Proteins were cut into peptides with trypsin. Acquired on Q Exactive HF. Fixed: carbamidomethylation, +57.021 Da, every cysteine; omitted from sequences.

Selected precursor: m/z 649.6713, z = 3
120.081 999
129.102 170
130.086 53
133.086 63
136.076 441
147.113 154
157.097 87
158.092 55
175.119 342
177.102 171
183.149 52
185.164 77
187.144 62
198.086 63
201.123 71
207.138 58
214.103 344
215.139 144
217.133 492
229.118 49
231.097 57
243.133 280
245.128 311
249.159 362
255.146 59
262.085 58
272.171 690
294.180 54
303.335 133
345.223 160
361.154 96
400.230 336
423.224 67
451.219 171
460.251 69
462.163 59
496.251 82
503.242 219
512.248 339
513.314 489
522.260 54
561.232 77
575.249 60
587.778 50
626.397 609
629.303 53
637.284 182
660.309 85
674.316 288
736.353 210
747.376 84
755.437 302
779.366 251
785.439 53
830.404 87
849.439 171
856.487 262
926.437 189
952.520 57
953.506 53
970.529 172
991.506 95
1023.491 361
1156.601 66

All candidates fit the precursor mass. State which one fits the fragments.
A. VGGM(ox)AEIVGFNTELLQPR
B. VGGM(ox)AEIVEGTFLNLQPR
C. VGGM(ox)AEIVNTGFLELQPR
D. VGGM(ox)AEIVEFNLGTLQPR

Answer: A
Matched ions (b and y): 13 for A, 8 for B, 9 for C and 8 for D.

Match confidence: 0.99
Peaks accounted for: 120.081 [Imm-F], 129.102 [a2], 157.097 [b2], 158.092 [y1-17], 175.119 [y1], 215.139 [int(EI-28)], 231.097 [int(TE)], 243.133 [int(EI)], 255.146 [y2-17], 262.085 [int(GGM(ox))], 272.171 [y2], 361.154 [b4], 400.230 [y3], 513.314 [y4], 561.232 [b6], 626.397 [y5], 674.316 [b7], 755.437 [y6], 830.404 [b9], 856.487 [y7], 952.520 [y8-18], 953.506 [y8-17], 970.529 [y8], 1156.601 [y10-18]